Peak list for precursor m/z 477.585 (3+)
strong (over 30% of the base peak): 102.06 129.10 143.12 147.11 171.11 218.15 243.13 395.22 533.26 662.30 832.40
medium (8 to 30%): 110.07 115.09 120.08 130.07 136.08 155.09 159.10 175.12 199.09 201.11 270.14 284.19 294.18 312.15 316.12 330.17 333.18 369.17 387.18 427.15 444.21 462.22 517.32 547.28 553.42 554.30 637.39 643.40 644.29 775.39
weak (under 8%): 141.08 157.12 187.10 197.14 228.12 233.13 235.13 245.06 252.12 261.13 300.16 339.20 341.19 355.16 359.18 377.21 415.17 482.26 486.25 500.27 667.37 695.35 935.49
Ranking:
1. AVLESVGIEAEDAK	99%
Chemical formula: C61H103N15O24; Matched intensity: 52%; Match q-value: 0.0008; Order not shown by the fragments: A1-V2, L3-S5
Labelled peaks: 102.06: immonium E, 143.12: a2, 147.11: y1, 171.11: b2, 218.15: y2, 243.13: int. LE, 300.16: int. GIE, 330.17: int. LES, 333.18: y3, 395.22: b4-18, 444.21: y4-18, 462.22: y4, 482.26: b5-18, 500.27: b5, 533.26: y5, 644.29: y6-18, 662.30: y6, 775.39: y7, 832.40: y8

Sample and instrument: Digestion: trypsin.